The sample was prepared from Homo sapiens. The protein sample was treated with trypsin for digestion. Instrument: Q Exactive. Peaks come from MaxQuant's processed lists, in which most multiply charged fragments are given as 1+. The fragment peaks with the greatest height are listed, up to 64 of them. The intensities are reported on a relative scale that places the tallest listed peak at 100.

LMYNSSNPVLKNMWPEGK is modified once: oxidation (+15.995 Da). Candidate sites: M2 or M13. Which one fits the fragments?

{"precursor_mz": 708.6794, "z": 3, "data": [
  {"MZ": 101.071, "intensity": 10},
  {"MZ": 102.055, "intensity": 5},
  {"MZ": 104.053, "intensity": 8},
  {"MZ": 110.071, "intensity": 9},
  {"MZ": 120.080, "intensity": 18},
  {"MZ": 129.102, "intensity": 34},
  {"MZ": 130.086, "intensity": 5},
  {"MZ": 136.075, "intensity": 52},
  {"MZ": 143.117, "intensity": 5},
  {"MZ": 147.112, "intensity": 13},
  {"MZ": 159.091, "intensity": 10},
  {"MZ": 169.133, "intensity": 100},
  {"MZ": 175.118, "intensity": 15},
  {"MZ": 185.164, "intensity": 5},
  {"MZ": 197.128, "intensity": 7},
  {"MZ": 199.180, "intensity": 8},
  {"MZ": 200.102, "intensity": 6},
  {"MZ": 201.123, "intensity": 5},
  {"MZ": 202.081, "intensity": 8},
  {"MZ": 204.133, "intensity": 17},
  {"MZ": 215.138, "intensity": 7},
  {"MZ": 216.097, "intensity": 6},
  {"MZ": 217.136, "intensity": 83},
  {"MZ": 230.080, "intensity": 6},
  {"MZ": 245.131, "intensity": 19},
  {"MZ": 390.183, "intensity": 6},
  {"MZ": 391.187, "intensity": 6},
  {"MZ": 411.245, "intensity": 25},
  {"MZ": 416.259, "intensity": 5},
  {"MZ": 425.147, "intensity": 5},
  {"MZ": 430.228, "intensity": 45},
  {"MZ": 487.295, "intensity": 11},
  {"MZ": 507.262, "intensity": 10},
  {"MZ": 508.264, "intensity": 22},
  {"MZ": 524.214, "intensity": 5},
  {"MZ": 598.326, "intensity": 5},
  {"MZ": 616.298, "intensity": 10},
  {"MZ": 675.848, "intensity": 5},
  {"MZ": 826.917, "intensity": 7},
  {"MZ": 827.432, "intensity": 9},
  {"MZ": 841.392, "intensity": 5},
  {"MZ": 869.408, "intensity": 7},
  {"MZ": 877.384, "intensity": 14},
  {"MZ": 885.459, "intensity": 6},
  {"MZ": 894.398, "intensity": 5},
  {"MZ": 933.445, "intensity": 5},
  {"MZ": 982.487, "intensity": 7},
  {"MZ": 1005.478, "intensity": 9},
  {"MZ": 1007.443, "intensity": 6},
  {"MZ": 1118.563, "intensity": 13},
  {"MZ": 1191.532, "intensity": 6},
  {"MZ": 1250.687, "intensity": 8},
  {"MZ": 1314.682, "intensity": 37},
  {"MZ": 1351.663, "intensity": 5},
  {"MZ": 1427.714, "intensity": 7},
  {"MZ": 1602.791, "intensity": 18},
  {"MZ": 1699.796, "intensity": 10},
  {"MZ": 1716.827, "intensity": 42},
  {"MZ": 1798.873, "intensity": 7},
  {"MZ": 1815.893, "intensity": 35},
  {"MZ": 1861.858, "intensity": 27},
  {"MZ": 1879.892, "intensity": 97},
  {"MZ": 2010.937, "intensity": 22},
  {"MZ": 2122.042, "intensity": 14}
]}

What is seen for y11 at 1314.682, y15 at 1716.827 and y16 at 1879.892 fits M13 and does not fit M2. The modification lies on M13, hence LMYNSSNPVLKNM[+15.9949]WPEGK.

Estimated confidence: 99%
Interpreted peaks:
102.055,E immonium
104.053,M immonium
129.102,y1-H2O
130.086,y1-NH3
136.075,Y immonium
147.112,y1
159.091,W immonium
169.133,internal-PV-CO
197.128,internal-PV
202.081,internal-NS
204.133,y2
217.136,a2
245.131,b2
390.183,b3-H2O
430.228,y4
877.384,y7
1005.478,y8
1118.563,y9
1250.687,y11-CH4SO
1314.682,y11
1602.791,y14
1699.796,y15-NH3
1716.827,y15
1815.893,y16-CH4SO
1879.892,y16
2010.937,y17